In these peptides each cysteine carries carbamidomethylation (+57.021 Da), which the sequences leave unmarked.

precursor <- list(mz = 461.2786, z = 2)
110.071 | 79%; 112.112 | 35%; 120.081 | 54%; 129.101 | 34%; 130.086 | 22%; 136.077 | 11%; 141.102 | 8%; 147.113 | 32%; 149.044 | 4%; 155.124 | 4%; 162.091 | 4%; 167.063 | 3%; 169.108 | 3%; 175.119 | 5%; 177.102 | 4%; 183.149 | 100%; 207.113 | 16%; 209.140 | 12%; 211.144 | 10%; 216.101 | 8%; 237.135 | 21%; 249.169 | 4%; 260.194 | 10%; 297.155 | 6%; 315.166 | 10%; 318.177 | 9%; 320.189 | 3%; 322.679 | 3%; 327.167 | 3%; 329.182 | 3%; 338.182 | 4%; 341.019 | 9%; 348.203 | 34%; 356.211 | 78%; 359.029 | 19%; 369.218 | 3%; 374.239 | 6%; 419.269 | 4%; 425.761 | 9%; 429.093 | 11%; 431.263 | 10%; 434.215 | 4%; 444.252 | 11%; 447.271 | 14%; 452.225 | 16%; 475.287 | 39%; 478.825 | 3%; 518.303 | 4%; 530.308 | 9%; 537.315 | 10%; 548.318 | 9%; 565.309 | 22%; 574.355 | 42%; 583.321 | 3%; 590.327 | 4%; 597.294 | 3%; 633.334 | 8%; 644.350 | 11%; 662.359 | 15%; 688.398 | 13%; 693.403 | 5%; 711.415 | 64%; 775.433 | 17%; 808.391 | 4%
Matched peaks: 147.113 (y1 +K), 260.194 (y2 +I), 374.239 (y3 +N), 475.287 (y4 +T), 574.355 (y5 +V), 711.415 (y6 +H), 356.211 (y6^2), 211.144 (b2 +[Delta:H(2)C(2)]-AL), 348.203 (b3 +H), 447.271 (b4 +V), 548.318 (b5 +T), 662.359 (b6 +N), 129.101 (y1-18), 130.086 (y1-17), 693.403 (y6-18), 530.308 (b5-18), 644.350 (b6-18), 322.679 (b6-18^2), 183.149 (a2), 209.140 (internal-HV-28), 237.135 (internal-HV), 297.155 (internal-VTN-18), 315.166 (internal-VTN), 329.182 (internal-TNI), 338.182 (internal-HVT), 452.225 (internal-HVTN), 110.071 (Imm-H)
Shortlist:
1) [Delta:H(2)C(2)]-ALHVTNIK	0.65
2) something unlisted	0.35

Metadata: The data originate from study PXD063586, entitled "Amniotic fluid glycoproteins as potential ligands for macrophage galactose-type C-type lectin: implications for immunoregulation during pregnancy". Source species: Homo sapiens. Experimental condition: material: amniotic fluid. Peptides were produced with trypsin as the protease. Analysis was carried out on Orbitrap Exploris 480.